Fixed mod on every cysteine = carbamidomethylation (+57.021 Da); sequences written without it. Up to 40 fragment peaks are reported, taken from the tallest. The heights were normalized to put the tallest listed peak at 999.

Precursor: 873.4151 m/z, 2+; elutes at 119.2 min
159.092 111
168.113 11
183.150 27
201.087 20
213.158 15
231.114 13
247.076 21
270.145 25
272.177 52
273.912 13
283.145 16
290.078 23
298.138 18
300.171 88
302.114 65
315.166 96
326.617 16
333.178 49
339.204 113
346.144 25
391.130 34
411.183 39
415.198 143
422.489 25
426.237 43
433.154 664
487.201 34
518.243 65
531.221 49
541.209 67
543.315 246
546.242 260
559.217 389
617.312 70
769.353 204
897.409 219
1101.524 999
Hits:
- MDWLVPATCEPIQSV (prob. 0.90)
Modifications: only the fixed ones | Chemical formula: C77H120N18O24S2 | Theoretical neutral mass: 1744.8164 Da | Precursor error: -0.4 ppm | Bond coverage: 6 of 14 | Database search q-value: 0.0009 | Source protein: Vitronectin (VTN, P04004) | Cleavage: one end was not made by the enzyme
Labelled peaks: y3 333.178, y5 543.315, y10 1101.524, b2 247.076, b3 433.154, b4 546.242, y3-H2O 315.166, a4 518.243, internal-LV 213.158, internal-PAT 270.145, internal-WL-CO 272.177, internal-WL 300.171, internal-DW 302.114, internal-PIQ 339.204, internal-TCE 391.130, internal-DWL 415.198, internal-PIQS 426.237, internal-PATCE 559.217, imm W 159.092

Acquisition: Organism: Homo sapiens. Conditions of this sample: clinical group: ovarian cancer metastasis; extract: ECM enrichment, urea solubilization, trypsin digest. Peptides were generated by digestion with trypsin. The mass spectrometer was Q Exactive.